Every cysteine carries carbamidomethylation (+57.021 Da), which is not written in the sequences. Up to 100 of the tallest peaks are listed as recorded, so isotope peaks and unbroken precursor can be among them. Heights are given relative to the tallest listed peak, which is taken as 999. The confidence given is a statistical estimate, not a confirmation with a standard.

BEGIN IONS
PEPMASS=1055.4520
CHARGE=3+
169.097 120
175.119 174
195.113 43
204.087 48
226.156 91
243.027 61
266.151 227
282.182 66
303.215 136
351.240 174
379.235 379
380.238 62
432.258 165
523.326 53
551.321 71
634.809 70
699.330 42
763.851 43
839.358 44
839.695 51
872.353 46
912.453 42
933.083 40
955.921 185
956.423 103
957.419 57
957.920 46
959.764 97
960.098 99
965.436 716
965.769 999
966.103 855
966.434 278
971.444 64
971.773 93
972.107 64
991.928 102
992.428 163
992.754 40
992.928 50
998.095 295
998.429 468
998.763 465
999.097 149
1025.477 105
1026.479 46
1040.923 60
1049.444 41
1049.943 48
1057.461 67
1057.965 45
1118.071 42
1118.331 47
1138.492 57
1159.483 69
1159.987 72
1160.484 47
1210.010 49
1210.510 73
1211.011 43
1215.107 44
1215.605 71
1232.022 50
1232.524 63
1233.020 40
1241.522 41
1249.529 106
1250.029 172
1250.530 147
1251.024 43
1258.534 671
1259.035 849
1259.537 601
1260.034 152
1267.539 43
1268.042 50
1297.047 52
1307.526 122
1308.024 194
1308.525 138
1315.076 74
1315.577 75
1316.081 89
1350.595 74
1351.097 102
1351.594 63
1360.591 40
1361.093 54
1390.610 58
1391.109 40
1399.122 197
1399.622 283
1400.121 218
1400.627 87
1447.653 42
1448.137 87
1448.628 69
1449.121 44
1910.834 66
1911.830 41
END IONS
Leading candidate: TAPPALPTGYDS(+79.97)EEEEESRPMSYDEKR
P(correct): 0.99
Calculated monoisotopic mass: 3163.3329 Da
Mass error: +0.4 ppm
Explained intensity: 57%
Cleavages seen: 10 of 26
Measured neutral mass: 3163.334 Da
Peak assignments: 175.119 = y1+, 266.151 = int. APP, 282.182 = int. PAL, 303.215 = y2+, 379.235 = int. PPAL, 380.238 = int. PPAL iso1, 432.258 = y3+, 523.326 = a6+, 551.321 = b6+, 634.809 = y10++, 699.330 = y11++, 763.851 = y12++, 991.928 = y16-H3PO4++, 992.428 = y16-H3PO4++ iso1, 992.928 = y16-H3PO4++ iso2, 998.095 = y25+++, 998.429 = y25+++ iso1, 998.763 = y25+++ iso2, 999.097 = y25+++ iso3, 1025.477 = y8+, 1026.479 = y8+ iso1, 1040.923 = y16++, 1049.444 = precursor-H2O+++, 1159.483 = y19-H3PO4++, 1159.987 = y19-H3PO4++ iso1, 1160.484 = y19-H3PO4++ iso2, 1210.010 = y20-H3PO4++, 1210.510 = y20-H3PO4++ iso1, 1211.011 = y20-H3PO4++ iso2, 1258.534 = y21-H3PO4++, 1259.035 = y21-H3PO4++ iso1, 1259.537 = y21-H3PO4++ iso2, 1260.034 = y21-H3PO4++ iso3, 1307.526 = y21++, 1308.024 = y21++ iso1, 1308.525 = y21++ iso2, 1315.076 = y22-H3PO4++, 1315.577 = y22-H3PO4++ iso1, 1316.081 = y22-H3PO4++ iso2, 1350.595 = y23-H3PO4++, 1351.097 = y23-H3PO4++ iso1, 1351.594 = y23-H3PO4++ iso2, 1399.122 = y24-H3PO4++, 1399.622 = y24-H3PO4++ iso1, 1400.121 = y24-H3PO4++ iso2, 1400.627 = y24-H3PO4++ iso3, 1447.653 = y25-H3PO4++, 1448.137 = y25-H3PO4++ iso1, 1448.628 = y25-H3PO4++ iso2, 1449.121 = y25-H3PO4++ iso3

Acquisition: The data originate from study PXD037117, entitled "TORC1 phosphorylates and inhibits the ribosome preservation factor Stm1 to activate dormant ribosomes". Species listed for the study: Saccharomyces cerevisiae and Homo sapiens. Sample details: extract: phosphopeptides (Fe(III)-IMAC enrichment). Instrument = Orbitrap Fusion Lumos.